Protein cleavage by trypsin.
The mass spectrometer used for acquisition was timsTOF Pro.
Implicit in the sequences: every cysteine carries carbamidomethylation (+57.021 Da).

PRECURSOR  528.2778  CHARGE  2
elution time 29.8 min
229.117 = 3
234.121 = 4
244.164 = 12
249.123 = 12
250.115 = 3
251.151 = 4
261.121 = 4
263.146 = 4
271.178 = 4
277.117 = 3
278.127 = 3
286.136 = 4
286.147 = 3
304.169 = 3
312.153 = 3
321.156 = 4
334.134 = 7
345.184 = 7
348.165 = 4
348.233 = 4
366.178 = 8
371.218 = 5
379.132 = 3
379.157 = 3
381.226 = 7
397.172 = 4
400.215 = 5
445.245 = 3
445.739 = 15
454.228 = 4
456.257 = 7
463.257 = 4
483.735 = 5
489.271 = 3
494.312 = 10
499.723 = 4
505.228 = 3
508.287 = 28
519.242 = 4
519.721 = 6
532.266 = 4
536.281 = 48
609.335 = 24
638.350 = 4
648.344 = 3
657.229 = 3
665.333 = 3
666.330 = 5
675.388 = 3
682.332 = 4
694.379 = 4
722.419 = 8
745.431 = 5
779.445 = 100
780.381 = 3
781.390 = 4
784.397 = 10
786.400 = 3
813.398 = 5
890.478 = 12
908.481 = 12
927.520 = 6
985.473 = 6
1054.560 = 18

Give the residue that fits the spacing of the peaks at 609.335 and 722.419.
For a gap of 113.084, the match is leucine or isoleucine (L/I), with residue mass 113.084.

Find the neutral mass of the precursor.
Neutral mass: 1054.541 Da; formula: (m/z − 1.00728) × 2.

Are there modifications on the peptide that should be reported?
No, none to report.

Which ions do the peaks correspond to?
779.445 = y7, 609.335 = y5, 445.739 = y8-H2O++, 249.123 = a2, 890.478 = y8-H2O, 244.164 = y2, 908.481 = y8, 494.312 = y4, 722.419 = y6, 366.178 = int DLH, 334.134 = b3, 381.226 = y3, 251.151 = int LH, 229.117 = int LD, 277.117 = b2

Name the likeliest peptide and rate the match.
FEGLDLHPK
Certainty: near certain

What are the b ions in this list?
b2 and b3.

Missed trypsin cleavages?
Zero.

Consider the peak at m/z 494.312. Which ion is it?
The signal at m/z 494.312 is annotated y4: the last 4 residues (LHPK), charge 1+.